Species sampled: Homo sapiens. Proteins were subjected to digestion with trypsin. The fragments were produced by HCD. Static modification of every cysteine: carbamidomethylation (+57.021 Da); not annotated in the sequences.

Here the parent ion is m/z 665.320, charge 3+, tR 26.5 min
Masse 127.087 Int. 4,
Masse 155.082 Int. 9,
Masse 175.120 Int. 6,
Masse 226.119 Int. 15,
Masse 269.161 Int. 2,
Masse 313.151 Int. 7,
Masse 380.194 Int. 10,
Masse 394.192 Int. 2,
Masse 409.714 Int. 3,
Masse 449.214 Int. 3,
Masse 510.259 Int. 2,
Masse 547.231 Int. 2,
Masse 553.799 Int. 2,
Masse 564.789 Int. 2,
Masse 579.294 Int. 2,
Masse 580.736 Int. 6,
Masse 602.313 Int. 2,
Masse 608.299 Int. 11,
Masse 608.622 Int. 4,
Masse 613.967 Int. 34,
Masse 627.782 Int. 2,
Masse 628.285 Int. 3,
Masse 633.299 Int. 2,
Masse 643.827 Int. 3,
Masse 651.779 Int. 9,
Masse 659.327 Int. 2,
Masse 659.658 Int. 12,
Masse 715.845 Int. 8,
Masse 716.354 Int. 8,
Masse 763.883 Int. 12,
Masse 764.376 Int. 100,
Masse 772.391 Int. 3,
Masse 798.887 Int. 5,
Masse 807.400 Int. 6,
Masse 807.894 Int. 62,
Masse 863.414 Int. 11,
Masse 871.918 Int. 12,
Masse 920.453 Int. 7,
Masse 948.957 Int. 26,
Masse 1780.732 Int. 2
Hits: {"PGPQSPGSPLEEERQTQ(+0.98)R": "45%", "PGPQSPGSPLEEERQ(+0.98)TQR": "45%"}
The fragments leave the site open.
Neutral mass: 1992.938 Da
Fragment annotation for the first candidate: 175.120 (y_1) | 409.714 (y_6++) | 643.827 (y_10++) | 715.845 (y_12++) | 764.376 (y_13++) | 807.894 (y_14++) | 871.918 (y_15++) | 920.453 (y_16++) | 613.967 (y_16+++) | 948.957 (y_17++) | 155.082 (b_2) | 380.194 (b_4) | 798.887 (y_14-H2O++) | 863.414 (y_15-NH3++) | 449.214 (b_5-H2O) | 127.087 (a_2) | 659.327 (parent-H2O+++) | 659.658 (parent-NH3+++) | 226.119 (PQ internal) | 313.151 (PQS internal)